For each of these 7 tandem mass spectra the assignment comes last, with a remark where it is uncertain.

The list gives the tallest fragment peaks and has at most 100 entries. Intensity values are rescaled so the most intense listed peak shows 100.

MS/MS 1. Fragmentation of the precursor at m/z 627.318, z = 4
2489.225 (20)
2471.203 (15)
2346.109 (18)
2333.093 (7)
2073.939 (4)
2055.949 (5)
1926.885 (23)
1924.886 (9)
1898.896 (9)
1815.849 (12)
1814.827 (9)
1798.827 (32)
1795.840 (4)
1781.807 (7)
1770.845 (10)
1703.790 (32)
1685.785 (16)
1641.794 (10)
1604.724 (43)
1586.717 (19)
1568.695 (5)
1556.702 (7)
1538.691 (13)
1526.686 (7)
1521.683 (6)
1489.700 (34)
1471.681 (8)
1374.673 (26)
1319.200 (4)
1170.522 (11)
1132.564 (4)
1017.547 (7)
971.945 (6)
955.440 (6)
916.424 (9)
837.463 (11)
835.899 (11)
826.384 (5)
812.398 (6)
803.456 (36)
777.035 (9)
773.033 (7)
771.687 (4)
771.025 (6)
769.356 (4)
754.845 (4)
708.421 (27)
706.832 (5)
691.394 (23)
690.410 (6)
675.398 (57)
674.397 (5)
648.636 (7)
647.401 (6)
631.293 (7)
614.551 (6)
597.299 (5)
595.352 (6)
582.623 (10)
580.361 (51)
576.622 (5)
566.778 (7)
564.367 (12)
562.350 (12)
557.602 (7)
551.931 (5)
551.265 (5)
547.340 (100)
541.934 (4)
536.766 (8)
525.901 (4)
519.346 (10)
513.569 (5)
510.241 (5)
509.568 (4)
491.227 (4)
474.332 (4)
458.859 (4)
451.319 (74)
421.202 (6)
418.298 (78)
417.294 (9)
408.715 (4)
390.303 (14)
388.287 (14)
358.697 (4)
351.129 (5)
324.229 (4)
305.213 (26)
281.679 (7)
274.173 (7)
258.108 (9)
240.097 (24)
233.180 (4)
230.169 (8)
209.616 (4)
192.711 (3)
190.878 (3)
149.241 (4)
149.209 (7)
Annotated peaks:
m/z 240.097: EQ-H2O internal
m/z 258.108: EQ internal
m/z 281.679: y2-H2O^2
m/z 305.213: intact tag
m/z 390.303: a1
m/z 418.298: b1
m/z 451.319: y1
m/z 519.346: a2
m/z 547.340: b2
m/z 562.350: y2-H2O
m/z 580.361: y2
m/z 631.293: y8^2
m/z 647.401: a3
m/z 675.398: b3
m/z 690.410: y3-H2O
m/z 691.394: y3-NH3
m/z 708.421: y3
m/z 803.456: b4
m/z 837.463: y4
m/z 916.424: y13^2
m/z 971.945: y14-NH3^2
m/z 1017.547: b6
m/z 1374.673: y9
m/z 1471.681: y10-H2O
m/z 1489.700: y10
m/z 1538.691: b11-H2O
m/z 1556.702: b11
m/z 1586.717: y11-H2O
m/z 1604.724: y11
m/z 1685.785: y12-H2O
m/z 1703.790: y12
m/z 1770.845: a13
m/z 1781.807: b13-NH3
m/z 1798.827: b13
m/z 1814.827: y13-NH3
m/z 1898.896: a14
m/z 1926.885: b14
Best candidate: [TMTpro]-LEQQVDDLEGSLEQEK[TMTpro] with a calcium ion in place of two protons (+37.947 Da) (unlocalised), 90%

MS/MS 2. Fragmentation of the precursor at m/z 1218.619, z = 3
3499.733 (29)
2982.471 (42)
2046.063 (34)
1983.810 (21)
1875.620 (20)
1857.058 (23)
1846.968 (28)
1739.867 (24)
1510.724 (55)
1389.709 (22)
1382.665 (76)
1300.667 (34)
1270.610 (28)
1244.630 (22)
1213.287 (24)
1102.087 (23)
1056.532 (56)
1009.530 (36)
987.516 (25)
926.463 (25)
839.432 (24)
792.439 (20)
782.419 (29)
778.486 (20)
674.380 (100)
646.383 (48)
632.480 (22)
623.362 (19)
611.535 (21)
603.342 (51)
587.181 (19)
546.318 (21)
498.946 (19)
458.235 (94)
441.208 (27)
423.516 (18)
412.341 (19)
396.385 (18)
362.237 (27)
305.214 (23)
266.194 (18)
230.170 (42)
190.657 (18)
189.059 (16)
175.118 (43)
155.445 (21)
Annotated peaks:
m/z 175.118: y1
m/z 305.214: intact tag
m/z 362.237: b1
m/z 441.208: y4-NH3
m/z 458.235: y4
m/z 546.318: b3
m/z 603.342: b4
m/z 646.383: a5
m/z 674.380: b5
m/z 782.419: y8
m/z 839.432: y9
m/z 926.463: y10
m/z 987.516: b16^2
m/z 1056.532: b9
m/z 1300.667: b24^2
m/z 1382.665: y16
m/z 1510.724: y18
Best candidate: [TMTpro]-GPSGAP[Oxidation]GPDGNK[TMTpro]GEAGAVGAP[Oxidation]GSAGASGPGGLPGER, 35%

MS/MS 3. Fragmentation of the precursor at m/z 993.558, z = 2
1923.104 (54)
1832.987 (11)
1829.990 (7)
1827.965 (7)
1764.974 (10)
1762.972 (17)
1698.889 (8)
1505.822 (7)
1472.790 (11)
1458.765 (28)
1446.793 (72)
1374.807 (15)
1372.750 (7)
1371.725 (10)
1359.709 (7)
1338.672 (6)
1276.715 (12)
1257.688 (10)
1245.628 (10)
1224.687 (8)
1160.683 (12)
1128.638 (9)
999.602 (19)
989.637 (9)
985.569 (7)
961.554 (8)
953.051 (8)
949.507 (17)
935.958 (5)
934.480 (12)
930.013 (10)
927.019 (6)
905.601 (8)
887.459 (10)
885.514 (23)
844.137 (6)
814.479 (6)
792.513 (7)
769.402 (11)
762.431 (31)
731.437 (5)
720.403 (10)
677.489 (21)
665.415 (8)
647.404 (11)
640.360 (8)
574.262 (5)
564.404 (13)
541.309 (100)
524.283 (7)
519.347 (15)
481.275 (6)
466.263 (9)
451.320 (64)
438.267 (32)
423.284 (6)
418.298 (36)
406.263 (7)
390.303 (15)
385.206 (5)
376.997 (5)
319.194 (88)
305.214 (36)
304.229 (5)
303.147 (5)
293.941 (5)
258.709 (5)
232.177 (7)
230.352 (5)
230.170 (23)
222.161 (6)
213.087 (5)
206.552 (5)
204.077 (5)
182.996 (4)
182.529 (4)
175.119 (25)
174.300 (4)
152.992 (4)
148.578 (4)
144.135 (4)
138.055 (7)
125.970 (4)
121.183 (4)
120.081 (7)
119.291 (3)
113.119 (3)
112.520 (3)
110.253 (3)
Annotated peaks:
m/z 305.214: intact tag
m/z 390.303: a1
m/z 418.298: b1
m/z 451.320: y1
m/z 519.347: b2
m/z 564.404: y2
m/z 647.404: b3
m/z 677.489: y3
m/z 762.431: b4
m/z 792.513: y4
m/z 905.601: y5
m/z 934.480: b6
m/z 961.554: parent-CH4SO^2
m/z 1160.683: y8-CH4SO
m/z 1224.687: y8
m/z 1245.628: b9-CH4SO
Best candidate: [TMTpro]-LTQN[Deamidated]GDM[Oxidation]LDLLK[TMTpro], 90%
Modified residues: a TMTpro tag on the N-terminus, deamidation on N4, oxidation on M7 and a TMTpro tag on K12 | Intensity explained: 25% | Species: Mus musculus

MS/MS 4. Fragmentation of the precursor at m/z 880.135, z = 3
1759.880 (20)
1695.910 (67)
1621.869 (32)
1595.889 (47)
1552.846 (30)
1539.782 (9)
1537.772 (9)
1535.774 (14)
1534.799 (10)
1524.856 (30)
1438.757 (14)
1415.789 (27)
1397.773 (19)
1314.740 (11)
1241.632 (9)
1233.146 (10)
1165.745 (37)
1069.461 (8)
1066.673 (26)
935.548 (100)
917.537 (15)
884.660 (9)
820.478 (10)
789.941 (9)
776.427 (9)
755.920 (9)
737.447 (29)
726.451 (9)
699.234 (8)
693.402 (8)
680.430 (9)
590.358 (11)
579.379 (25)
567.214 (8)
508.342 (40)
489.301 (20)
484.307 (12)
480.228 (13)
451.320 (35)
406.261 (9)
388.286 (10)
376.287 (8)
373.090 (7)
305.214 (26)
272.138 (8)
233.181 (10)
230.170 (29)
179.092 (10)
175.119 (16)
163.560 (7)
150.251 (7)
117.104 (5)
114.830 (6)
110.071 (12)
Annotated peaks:
m/z 110.071: imm(H)
m/z 305.214: intact tag
m/z 406.261: b1
m/z 451.320: y1
m/z 484.307: b3^2
m/z 508.342: y2
m/z 579.379: y3
m/z 680.430: y4
m/z 737.447: y5
m/z 820.478: y6-H2O
m/z 917.537: y7-H2O
m/z 935.548: y7
m/z 1066.673: b4
m/z 1165.745: b5
m/z 1314.740: b6
m/z 1397.773: b7-H2O
m/z 1415.789: b7
m/z 1524.856: a8
m/z 1552.846: b8
Best candidate: [+304.2071]-TK[+304.2071]EVVC[+45.9877]THC[+45.9877]PTGTAGK[+304.2071] via the M+2 peak, 90%
Species: Mus musculus

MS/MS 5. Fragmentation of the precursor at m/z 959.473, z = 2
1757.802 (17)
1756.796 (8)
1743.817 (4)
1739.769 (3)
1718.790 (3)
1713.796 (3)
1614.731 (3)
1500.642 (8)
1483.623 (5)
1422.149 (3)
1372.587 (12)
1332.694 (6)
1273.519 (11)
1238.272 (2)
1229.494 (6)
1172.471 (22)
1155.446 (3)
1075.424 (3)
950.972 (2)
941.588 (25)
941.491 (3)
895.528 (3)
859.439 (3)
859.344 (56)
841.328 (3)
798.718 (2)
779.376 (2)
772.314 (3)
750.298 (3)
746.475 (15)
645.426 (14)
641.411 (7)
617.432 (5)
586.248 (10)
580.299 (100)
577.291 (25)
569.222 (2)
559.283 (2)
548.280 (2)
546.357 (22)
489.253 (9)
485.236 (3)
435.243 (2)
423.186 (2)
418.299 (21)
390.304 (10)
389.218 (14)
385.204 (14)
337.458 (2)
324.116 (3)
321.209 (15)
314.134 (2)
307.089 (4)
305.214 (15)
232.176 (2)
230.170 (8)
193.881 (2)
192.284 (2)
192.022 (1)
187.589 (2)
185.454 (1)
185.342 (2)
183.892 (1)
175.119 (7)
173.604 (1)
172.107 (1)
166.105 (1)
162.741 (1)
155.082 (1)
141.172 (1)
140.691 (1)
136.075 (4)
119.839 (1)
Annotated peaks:
m/z 136.075: imm(Y)
m/z 175.119: y1
m/z 305.214: intact tag
m/z 307.089: y2-NH3
m/z 314.134: PTD internal
m/z 324.116: y2
m/z 390.304: a1
m/z 418.299: b1
m/z 423.186: y3
m/z 546.357: b2
m/z 569.222: y4-NH3
m/z 586.248: y4
m/z 617.432: a3
m/z 645.426: b3
m/z 746.475: b4
m/z 772.314: y6
m/z 841.328: y7-H2O
m/z 859.344: y7
m/z 1075.424: y9
m/z 1155.446: y10-NH3
m/z 1172.471: y10
m/z 1273.519: y11
m/z 1332.694: b10
m/z 1372.587: y12
m/z 1483.623: y13-NH3
m/z 1500.642: y13
m/z 1743.817: b13
Best candidate: [+304.2071]-LQVTPTDSGEYVC[+45.9877]R, 90%
Species: Mus musculus

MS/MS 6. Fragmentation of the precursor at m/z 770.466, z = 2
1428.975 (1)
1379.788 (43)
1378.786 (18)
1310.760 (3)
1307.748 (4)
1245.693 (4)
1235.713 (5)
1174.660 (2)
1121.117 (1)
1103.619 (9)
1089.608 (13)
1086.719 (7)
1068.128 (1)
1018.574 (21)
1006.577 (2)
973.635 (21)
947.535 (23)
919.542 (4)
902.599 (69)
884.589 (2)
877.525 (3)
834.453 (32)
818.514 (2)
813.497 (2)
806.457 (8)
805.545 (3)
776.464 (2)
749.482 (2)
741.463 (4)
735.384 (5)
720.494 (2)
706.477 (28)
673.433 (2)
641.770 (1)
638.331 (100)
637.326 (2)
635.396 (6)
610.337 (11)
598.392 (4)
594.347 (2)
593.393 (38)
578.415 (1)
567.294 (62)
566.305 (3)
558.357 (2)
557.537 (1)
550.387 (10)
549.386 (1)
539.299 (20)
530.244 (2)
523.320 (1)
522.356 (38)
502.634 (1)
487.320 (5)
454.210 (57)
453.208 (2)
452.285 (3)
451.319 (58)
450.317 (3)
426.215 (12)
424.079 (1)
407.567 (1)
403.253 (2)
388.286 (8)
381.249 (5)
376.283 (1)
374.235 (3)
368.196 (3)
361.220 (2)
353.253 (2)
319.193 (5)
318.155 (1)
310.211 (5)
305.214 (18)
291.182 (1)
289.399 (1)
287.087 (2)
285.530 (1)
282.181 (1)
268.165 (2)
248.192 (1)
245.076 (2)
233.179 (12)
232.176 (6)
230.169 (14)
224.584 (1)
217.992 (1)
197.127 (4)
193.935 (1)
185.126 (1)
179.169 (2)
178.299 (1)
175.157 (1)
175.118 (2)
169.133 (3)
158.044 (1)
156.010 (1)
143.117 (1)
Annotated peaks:
m/z 169.133: PV-CO internal
m/z 185.126: IA internal
m/z 197.127: PV internal
m/z 268.165: APV internal
m/z 282.181: IAP internal
m/z 305.214: intact tag
m/z 310.211: PVL internal
m/z 381.249: IAPV internal
m/z 426.215: a1
m/z 451.319: y1
m/z 452.285: PVLAA internal
m/z 454.210: b1
m/z 487.320: y7^2
m/z 522.356: y2
m/z 539.299: a2
m/z 567.294: b2
m/z 593.393: y3
m/z 610.337: a3
m/z 638.331: b3
m/z 706.477: y4
m/z 735.384: b4
m/z 805.545: y5
m/z 806.457: a5
m/z 834.453: b5
m/z 902.599: y6
m/z 919.542: a6
m/z 947.535: b6
m/z 973.635: y7
m/z 1018.574: b7
m/z 1086.719: y8
m/z 1089.608: b8
Best candidate: [+304.2071]-C[+45.9877]IAPVLAAK[+304.2071], 90%

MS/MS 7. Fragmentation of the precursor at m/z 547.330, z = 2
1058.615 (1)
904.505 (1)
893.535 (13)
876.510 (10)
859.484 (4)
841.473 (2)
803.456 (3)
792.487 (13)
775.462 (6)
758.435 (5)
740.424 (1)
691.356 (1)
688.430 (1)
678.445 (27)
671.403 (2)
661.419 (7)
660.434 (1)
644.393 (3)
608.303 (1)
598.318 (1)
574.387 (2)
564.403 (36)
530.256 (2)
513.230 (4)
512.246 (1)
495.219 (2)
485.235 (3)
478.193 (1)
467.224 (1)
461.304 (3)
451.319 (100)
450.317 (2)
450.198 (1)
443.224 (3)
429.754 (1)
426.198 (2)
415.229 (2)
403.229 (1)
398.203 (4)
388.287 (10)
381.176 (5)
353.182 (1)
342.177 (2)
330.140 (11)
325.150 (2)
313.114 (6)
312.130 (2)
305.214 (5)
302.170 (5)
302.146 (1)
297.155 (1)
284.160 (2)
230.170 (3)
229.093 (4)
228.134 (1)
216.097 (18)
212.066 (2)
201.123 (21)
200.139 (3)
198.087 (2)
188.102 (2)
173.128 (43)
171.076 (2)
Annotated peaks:
m/z 173.128: a2
m/z 188.102: TN-CO internal
m/z 198.087: TN-H2O internal
m/z 200.139: NL-CO internal
m/z 201.123: b2
m/z 216.097: TN internal
m/z 228.134: NL internal
m/z 229.093: NN internal
m/z 284.160: b3-H2O
m/z 302.170: b3
m/z 305.214: intact tag
m/z 312.130: TNN-H2O internal
m/z 330.140: TNN internal
m/z 342.177: NNL internal
m/z 398.203: b4-H2O
m/z 443.224: TNNL internal
m/z 451.319: y1
m/z 512.246: b5-H2O
m/z 513.230: b5-NH3
m/z 530.256: b5
m/z 564.403: y2
m/z 660.434: y3-H2O
m/z 661.419: y3-NH3
m/z 678.445: y3
m/z 775.462: y4-NH3
m/z 792.487: y4
m/z 876.510: y5-NH3
m/z 893.535: y5
Best candidate: TVTNNLK[TMTpro], 99%
Modified residues: a TMTpro tag on K7 | Intensity explained: 81% | Species: Mus musculus

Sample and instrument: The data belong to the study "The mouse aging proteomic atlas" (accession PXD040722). Source species: Mus musculus. Proteins were subjected to digestion with trypsin. Instrument | Orbitrap Fusion Lumos.